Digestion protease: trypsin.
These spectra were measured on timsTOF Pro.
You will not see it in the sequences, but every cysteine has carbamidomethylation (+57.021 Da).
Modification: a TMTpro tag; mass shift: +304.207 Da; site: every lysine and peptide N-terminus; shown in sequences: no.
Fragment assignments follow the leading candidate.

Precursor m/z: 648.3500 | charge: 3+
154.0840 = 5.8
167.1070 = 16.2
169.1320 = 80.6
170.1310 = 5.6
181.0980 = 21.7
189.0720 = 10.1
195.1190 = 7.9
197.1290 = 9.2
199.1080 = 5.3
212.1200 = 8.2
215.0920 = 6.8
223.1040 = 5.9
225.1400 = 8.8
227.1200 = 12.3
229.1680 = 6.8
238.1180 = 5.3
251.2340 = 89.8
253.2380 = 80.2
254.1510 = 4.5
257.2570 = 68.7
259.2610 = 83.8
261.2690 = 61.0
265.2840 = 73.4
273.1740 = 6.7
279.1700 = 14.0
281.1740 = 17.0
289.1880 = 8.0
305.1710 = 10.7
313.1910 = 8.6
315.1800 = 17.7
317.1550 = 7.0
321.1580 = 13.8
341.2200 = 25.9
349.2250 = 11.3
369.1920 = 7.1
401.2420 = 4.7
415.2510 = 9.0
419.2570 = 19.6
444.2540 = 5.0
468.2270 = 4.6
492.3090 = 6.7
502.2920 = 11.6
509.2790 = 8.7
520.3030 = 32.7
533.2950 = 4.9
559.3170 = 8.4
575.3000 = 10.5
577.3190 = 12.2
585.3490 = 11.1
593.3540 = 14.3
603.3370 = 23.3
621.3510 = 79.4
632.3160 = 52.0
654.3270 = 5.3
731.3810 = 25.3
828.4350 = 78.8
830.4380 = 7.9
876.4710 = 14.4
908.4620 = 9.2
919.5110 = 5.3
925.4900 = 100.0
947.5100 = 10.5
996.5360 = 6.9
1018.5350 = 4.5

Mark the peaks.
925.49 y9, 621.35 b3, 828.44 y8, 632.32 y6, 520.30 b2, 731.38 y7, 603.34 b3-H2O, 419.26 b1, 876.47 b6, 593.35 a3, 502.29 b2-H2O, 575.30 y5, 947.51 b7, 908.46 y9-NH3, 996.54 y10, 492.31 a2, 919.51 a7, 444.25 y4, 254.15 internal PVG, 1018.54 b8

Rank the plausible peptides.
1) NTTPTGAAPPVGMTAPR, very strong, 99%